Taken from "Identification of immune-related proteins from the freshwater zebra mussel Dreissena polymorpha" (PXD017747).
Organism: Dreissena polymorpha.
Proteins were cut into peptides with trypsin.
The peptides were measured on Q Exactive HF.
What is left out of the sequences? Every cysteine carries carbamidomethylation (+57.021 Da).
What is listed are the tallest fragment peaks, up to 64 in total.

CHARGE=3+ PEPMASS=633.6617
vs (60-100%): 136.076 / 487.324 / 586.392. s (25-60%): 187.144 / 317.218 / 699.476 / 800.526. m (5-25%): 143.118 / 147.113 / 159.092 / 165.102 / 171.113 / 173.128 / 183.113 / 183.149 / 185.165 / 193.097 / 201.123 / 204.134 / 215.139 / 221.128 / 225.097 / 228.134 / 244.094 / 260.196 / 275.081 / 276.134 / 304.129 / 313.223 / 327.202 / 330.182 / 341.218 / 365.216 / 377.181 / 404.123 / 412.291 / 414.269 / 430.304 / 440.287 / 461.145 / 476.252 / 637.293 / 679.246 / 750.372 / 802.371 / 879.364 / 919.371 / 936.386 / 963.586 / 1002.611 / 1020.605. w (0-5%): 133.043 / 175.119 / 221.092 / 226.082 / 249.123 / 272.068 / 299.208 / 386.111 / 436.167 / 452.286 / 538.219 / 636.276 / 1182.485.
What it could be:
1) VTFQCNEGYTLVGLGLK	0.99
Modified residues: only the fixed ones | Elemental formula: C85H135N21O26S | Precursor error: +1.3 ppm | Explained intensity: 83% | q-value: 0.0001 | Taxon: Dreissena polymorpha | Precursor neutral mass: 1897.963 Da | Order taken from the database: V1-T2, F3-Q4, N6-E7
What each peak is:
y1: 147.11
y2: 260.20
y3: 317.22
y4: 430.30
y5: 487.32
y6: 586.39
y7: 699.48
y8: 800.53
y9: 963.59
y10: 1020.61
b2: 201.12
b4: 476.25
b5: 636.28
b7: 879.36
b8: 936.39
y3-H2O: 299.21
y4-H2O: 412.29
b2-H2O: 183.11
b3-H2O: 330.18
b10-H2O: 1182.49
a2: 173.13
int GL-CO: 143.12
int GL: 171.11
int TL-CO: 187.14
int GY-CO: 193.10
int TL: 215.14
int GY: 221.09
int TF-CO: 221.13
int NE-H2O: 226.08
int GLG: 228.13
int NE: 244.09
int TF: 249.12
int CN: 275.08
int FQ: 276.13
int VGLG: 327.20
int GLGL: 341.22
int TFQ: 377.18
int CNE-H2O: 386.11
int CNE: 404.12
int FQC: 436.17
int CNEG: 461.15
imm(C(cam)): 133.04
imm(Y): 136.08